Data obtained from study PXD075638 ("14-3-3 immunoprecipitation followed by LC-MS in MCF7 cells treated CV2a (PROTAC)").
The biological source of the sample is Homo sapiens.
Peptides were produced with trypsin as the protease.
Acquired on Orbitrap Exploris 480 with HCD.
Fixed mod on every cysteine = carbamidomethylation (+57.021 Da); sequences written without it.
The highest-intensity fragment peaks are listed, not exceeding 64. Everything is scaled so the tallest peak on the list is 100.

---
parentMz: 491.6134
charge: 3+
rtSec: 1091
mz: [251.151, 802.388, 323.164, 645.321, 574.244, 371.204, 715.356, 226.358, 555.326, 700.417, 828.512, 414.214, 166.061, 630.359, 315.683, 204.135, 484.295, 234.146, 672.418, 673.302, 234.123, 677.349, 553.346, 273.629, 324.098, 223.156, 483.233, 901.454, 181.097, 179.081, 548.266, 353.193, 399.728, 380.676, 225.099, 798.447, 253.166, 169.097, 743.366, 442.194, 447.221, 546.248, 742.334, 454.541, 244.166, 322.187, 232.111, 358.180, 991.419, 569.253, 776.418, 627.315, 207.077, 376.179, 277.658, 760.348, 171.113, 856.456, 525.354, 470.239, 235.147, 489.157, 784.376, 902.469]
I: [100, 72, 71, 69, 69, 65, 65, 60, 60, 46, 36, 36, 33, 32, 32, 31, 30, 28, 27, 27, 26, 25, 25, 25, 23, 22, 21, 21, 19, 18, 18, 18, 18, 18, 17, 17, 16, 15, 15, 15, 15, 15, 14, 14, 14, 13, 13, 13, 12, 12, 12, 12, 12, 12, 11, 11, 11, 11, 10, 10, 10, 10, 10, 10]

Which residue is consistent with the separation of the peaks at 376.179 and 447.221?
gap=71.042; residue=alanine (A); residue mass=71.037

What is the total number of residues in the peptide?
The peptide is 14 residues long.

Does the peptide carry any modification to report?
Yes, the following: deamidation on N12.

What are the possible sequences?
IRPSVFKPTAGN[Deamidated]GK
Match probability: 95%

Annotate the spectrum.
y7^2: 323.16
y7: 645.32
b6: 700.42
b7: 828.51
y2: 204.14
a6: 672.42
b5: 553.35
y6: 548.27
b2-NH3: 253.17
internal PTAGN[Deamidated]: 442.19
y5: 447.22
y7-H2O: 627.32
y4: 376.18
a5: 525.35
y9-H2O: 902.47